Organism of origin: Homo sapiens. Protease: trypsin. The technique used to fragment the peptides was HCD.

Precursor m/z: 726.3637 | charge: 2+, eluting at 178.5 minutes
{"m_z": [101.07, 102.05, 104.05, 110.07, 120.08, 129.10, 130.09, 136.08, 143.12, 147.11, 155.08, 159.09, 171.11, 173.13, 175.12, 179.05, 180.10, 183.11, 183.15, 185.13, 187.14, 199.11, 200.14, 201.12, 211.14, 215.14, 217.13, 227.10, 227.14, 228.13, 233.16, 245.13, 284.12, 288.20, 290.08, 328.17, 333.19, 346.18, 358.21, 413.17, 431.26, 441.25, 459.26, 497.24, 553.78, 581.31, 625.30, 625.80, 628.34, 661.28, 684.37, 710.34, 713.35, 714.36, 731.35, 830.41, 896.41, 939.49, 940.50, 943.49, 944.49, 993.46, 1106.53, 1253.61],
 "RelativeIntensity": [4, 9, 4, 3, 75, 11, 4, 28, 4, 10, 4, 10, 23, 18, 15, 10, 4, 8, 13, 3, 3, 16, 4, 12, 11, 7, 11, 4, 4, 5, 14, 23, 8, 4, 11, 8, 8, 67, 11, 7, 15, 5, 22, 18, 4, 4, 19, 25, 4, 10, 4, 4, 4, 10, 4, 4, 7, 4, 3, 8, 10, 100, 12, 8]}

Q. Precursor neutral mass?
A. Neutral mass = 2 × (m/z − 1.00728) = 1450.713 Da.

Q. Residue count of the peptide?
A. It contains 12 residues.

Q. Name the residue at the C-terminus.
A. Lysine (K).

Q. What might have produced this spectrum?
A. TPFLPADETFWK, high

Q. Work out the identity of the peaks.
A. 147.11 [y_1], 333.19 [y_2], 581.31 [y_4], 710.34 [y_5], 896.41 [y_7], 993.46 [y_8], 497.24 [y_8++], 553.78 [y_9++], 1253.61 [y_10], 199.11 [b_2], 346.18 [b_3], 459.26 [b_4], 129.10 [y_1-H2O], 130.09 [y_1-NH3], 328.17 [b_3-H2O], 441.25 [b_4-H2O], 171.11 [a_2], 431.26 [a_4], 183.15 [int LP-CO], 211.14 [int LP], 217.13 [int PF-CO], 245.13 [int PF], 284.12 [int PAD], 358.21 [int PFL], 413.17 [int PADE], 661.28 [int PADETF], 102.05 [imm(E)], 120.08 [imm(F)], 159.09 [imm(W)]

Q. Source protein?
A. C-C chemokine receptor-like 2 (CCRL2, O00421), residues 186 to 197.

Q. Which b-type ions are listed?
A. b2, b3 and b4.